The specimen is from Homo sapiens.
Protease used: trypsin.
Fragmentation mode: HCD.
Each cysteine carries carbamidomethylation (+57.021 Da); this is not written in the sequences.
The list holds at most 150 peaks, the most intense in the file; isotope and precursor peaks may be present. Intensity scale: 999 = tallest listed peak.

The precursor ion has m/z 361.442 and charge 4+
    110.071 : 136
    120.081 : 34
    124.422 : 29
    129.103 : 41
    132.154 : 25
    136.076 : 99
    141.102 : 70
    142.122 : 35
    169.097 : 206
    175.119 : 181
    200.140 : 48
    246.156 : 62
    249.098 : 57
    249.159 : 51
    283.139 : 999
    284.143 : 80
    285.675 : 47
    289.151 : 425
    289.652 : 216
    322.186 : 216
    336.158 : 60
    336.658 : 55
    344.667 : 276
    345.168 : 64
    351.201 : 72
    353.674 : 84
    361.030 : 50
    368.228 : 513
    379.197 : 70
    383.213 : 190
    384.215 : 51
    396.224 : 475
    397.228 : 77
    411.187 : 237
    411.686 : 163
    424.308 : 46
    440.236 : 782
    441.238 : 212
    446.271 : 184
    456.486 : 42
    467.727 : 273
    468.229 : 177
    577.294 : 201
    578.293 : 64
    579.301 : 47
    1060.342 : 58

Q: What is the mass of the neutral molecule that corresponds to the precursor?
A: 1441.739 Da, calculated as (m/z − 1.00728) × 4.

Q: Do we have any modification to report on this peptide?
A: No, none.

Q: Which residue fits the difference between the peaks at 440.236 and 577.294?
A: That is a gap of 137.058, so it matches histidine (H) (residue mass 137.059).

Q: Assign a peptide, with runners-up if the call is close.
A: PANILLDEHGHAR
Est. probability: 99%

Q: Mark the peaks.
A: 110.071 is Imm-H, 141.102 is a2, 169.097 is b2, 175.119 is y1, 246.156 is y2, 283.139 is b3, 284.143 is b3 M+1, 289.151 is y5++, 289.652 is y5++ M+1, 344.667 is y6-H2O++, 345.168 is y6-H2O++ M+1, 353.674 is y6++, 368.228 is a4, 379.197 is b4-NH3, 383.213 is y3, 384.215 is y3 M+1, 396.224 is b4, 397.228 is b4 M+1, 411.187 is y7++, 411.686 is y7++ M+1, 440.236 is y4, 441.238 is y4 M+1, 467.727 is y8++, 468.229 is y8++ M+1, 577.294 is y5, 578.293 is y5 M+1, 579.301 is y5 M+2